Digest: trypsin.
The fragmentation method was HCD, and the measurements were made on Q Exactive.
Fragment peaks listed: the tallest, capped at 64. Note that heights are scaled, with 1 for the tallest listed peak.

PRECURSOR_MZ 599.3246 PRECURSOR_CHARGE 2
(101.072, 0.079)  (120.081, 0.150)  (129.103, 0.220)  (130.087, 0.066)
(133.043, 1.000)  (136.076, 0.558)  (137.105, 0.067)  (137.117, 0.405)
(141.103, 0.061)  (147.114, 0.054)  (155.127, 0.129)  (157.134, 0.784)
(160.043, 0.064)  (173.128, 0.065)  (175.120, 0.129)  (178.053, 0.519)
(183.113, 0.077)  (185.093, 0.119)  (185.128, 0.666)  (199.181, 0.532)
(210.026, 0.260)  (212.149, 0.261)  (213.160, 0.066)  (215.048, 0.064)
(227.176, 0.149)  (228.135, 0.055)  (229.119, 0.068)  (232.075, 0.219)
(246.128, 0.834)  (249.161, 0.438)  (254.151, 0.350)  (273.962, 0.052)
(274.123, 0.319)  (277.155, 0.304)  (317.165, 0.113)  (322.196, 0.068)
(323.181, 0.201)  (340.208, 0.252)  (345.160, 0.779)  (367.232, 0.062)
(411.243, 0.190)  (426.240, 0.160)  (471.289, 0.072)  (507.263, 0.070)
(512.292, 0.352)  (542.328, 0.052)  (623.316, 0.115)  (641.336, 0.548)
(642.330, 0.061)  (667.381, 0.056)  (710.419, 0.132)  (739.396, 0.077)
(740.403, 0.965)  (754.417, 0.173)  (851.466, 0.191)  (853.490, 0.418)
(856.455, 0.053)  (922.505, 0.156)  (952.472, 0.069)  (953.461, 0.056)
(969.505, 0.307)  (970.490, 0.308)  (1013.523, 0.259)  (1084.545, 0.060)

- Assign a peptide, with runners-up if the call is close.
  LAC(cam)IVETAQGK(+8)
Posterior probability: 99%

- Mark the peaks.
  y(1) = 155.127, y(2) = 212.149, y(3) = 340.208, y(4) = 411.243, y(5) = 512.292, y(6) = 641.336, y(7) = 740.403, y(8) = 853.490, y(9) = 1013.523, y(9)^2 = 507.263, b(2) = 185.128, b(3) = 345.160, y(1)-18 = 137.117, y(3)-18 = 322.196, y(3)-17 = 323.181, a(2) = 157.134, a(3) = 317.165, Q immonium = 101.072, C(cam) immonium = 133.043

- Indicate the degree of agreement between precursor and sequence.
  That is an error of +2.7 ppm, since the calculated m/z is 599.3230.

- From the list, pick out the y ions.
  y1, y2, y3, y4, y5, y6, y7, y8 and y9.

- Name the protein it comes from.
  ATP-dependent RNA helicase DHX29 (DHX29, Q7Z478, Homo sapiens), residues 1243 to 1253.

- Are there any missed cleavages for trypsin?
  There are none.